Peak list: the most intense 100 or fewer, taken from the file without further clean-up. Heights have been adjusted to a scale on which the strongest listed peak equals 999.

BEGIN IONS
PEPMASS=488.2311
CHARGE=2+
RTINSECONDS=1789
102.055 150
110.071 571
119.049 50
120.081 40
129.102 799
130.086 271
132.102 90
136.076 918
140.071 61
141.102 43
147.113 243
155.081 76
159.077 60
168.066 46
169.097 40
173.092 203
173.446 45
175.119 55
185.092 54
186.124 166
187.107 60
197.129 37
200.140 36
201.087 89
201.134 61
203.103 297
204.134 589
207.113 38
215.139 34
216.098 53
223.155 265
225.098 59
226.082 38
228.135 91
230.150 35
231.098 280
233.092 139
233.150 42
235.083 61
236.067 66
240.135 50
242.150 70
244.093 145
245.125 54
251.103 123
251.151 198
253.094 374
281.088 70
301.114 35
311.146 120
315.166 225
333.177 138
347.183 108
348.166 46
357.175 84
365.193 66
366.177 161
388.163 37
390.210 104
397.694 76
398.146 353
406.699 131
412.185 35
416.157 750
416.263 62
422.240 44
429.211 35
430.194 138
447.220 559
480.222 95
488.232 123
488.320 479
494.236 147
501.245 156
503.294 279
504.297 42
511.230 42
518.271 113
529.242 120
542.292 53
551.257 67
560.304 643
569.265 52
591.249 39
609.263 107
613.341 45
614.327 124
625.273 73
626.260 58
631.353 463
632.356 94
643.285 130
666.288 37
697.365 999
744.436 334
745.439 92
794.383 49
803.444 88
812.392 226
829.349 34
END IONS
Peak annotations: {"147.113": "y1 +K", "204.134": "y2 +G", "333.177": "y3 +E", "447.220": "y4 +N", "560.304": "y5 +I", "697.365": "y6 +H", "812.392": "y7 +D", "406.699": "y7^2+", "416.157": "b3 +YDH", "529.242": "b4 +I", "643.285": "b5 +N", "829.349": "b7 +EG", "129.102": "y1-18", "130.086": "y1-17", "186.124": "y2-18", "187.107": "y2-17", "315.166": "y3-18", "429.211": "y4-18", "430.194": "y4-17", "542.292": "y5-18", "794.383": "y7-18", "397.694": "y7-18^2+", "398.146": "b3-18", "511.230": "b4-18", "625.273": "b5-18", "626.260": "b5-17", "251.103": "a2", "388.163": "a3", "501.245": "a4", "488.232": "precursor^2+", "200.140": "internal IN-28", "216.098": "internal NE-28", "223.155": "internal HI-28", "225.098": "internal DH-28", "226.082": "internal NE-18", "228.135": "internal IN", "244.093": "internal NE", "251.151": "internal HI", "253.094": "internal DH", "301.114": "internal NEG", "357.175": "internal INE", "365.193": "internal HIN", "366.177": "internal DHI", "480.222": "internal DHIN", "494.236": "internal HINE", "102.055": "imm. E", "110.071": "imm. H", "136.076": "imm. Y"}
Assignment: YDHINEGK
Est. probability: 99%
PTMs: none; Intensity explained: 67%; Bond coverage: 7 of 7; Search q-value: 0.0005; Taxon: Homo sapiens

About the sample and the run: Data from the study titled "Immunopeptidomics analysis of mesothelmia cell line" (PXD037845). This sample is of Homo sapiens origin. Measurement was carried out with no protease digestion. Acquisition instrument: Orbitrap Fusion.